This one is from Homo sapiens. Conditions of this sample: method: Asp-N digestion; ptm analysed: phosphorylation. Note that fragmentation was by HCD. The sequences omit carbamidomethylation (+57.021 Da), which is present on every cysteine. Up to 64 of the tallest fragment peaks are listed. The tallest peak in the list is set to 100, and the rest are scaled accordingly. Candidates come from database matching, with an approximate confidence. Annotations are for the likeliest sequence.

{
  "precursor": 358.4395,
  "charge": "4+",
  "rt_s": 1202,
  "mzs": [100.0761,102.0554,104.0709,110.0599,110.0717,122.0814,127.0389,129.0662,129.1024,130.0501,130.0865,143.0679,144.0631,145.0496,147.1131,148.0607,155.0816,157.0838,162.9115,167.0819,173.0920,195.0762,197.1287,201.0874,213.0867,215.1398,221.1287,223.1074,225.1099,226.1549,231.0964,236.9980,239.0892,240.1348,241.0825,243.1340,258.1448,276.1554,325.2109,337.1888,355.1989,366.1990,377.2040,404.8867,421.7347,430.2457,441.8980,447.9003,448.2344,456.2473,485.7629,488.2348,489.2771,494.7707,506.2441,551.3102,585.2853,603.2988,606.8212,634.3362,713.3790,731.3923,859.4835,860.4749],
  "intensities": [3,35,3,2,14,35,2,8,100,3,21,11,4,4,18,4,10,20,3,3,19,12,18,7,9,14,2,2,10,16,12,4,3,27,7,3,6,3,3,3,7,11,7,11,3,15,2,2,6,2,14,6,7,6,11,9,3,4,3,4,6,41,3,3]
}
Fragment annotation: 147.1131 (y(1)); 276.1554 (y(2)); 377.2040 (y(3)); 506.2441 (y(4)); 634.3362 (y(5)); 731.3923 (y(6)); 366.1990 (y(6)^2+); 859.4835 (y(7)); 430.2457 (y(7)^2+); 494.7707 (y(8)^2+); 551.3102 (y(9)^2+); 201.0874 (b(2)); 129.1024 (y(1)-H2O); 130.0865 (y(1)-NH3); 258.1448 (y(2)-H2O); 488.2348 (y(4)-H2O); 713.3790 (y(6)-H2O); 421.7347 (y(7)-NH3^2+); 485.7629 (y(8)-H2O^2+); 606.8212 (y(10)-H2O^2+); 173.0920 (a(2)); 337.1888 (internal-EKP-H2O); 355.1989 (internal-EKP); 456.2473 (internal-PKET); 585.2853 (internal-PKETE); 102.0554 (imm. E)
Plausible peptides:
1) AEELEKPKETEK (99%)
From protein: Craniofacial development protein 1 (CFDP1, Q9UEE9) | Location: 151-162 | Species: Homo sapiens